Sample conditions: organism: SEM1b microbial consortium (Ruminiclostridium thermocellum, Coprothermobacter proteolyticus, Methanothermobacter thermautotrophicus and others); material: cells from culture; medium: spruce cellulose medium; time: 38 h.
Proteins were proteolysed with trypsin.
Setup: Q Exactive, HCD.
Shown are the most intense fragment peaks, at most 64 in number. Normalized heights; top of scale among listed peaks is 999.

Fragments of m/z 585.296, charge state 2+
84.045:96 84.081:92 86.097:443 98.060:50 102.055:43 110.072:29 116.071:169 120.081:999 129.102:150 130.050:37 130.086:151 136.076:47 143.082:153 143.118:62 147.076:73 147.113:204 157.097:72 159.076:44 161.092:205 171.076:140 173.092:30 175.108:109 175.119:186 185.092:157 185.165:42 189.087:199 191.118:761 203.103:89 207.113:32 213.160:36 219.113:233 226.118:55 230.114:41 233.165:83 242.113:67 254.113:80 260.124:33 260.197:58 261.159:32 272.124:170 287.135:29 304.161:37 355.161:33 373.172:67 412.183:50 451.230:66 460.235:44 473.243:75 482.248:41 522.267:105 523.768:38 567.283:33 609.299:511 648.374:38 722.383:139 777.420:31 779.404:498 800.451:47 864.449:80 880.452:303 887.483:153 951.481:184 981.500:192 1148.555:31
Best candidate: STTTGISAFER
Match confidence: 99%
Next best: none
Calculated monoisotopic mass: 1168.5724 Da
Explained intensity: 70%
Cleavages seen: 9 of 10
Ions assigned: {"Imm-F": 120.08, "AF-CO internal": 191.12, "y5": 609.30, "y7": 779.40, "Imm-L/I": 86.10, "y8": 880.45, "AF internal": 219.11, "a2": 161.09, "b2": 189.09, "y9": 981.50, "y1": 175.12, "b3-H2O": 272.12, "TT-H2O internal": 185.09, "b2-H2O": 171.08, "y6": 722.38, "TT-CO internal": 175.11, "y4": 522.27, "Imm-E-H2O": 84.05, "TT internal": 203.10, "b4-H2O": 373.17, "TTG-H2O internal": 242.11, "y3": 451.23, "TG internal": 159.08, "Imm-E": 102.06, "y9-H2O^2": 482.25, "y2": 304.16, "TTG internal": 260.12, "y2-NH3": 287.14}